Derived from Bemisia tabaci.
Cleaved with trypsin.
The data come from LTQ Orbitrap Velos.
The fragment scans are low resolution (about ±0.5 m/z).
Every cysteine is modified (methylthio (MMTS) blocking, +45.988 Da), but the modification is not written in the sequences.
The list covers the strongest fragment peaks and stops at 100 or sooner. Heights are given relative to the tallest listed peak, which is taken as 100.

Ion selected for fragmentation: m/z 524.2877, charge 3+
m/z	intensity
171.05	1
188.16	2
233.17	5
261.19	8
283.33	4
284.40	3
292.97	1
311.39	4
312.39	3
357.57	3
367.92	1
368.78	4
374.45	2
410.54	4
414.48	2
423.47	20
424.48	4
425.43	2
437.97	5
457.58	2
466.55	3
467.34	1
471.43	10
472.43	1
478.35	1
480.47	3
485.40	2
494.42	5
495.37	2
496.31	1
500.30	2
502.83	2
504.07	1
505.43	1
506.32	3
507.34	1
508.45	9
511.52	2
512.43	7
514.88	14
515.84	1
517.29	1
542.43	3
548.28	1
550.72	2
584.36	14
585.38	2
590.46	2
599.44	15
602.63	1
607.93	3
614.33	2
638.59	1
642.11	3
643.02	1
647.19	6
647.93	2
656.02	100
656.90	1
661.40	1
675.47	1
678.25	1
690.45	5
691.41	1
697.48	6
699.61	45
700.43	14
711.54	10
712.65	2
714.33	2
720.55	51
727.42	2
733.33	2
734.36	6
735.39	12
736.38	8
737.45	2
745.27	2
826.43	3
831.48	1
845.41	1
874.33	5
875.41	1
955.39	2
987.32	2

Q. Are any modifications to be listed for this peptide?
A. No, none.

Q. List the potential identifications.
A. MEINKEEILNPIK
Posterior probability: 99%

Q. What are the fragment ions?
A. 471.43 y4, 584.36 y5, 697.48 y6, 826.43 y7, 656.02 y11 2+, 720.55 y12 2+, 261.19 b2, 874.33 b7, 494.42 b8 2+, 607.93 b10 2+, 711.54 y12-H2O 2+, 233.17 a2, 472.43 y4 M+1, 585.38 y5 M+1, 875.41 b7 M+1

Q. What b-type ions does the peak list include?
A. b2, b7, b8 and b10.

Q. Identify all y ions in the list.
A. y4, y5, y6, y7, y11 and y12.

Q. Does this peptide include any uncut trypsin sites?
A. Missed cleavages: 1; C-terminal to K5.

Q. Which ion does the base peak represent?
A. The m/z 656.02 peak is y11 2+, meaning the last 11 residues (INKEEILNPIK), charge 2+.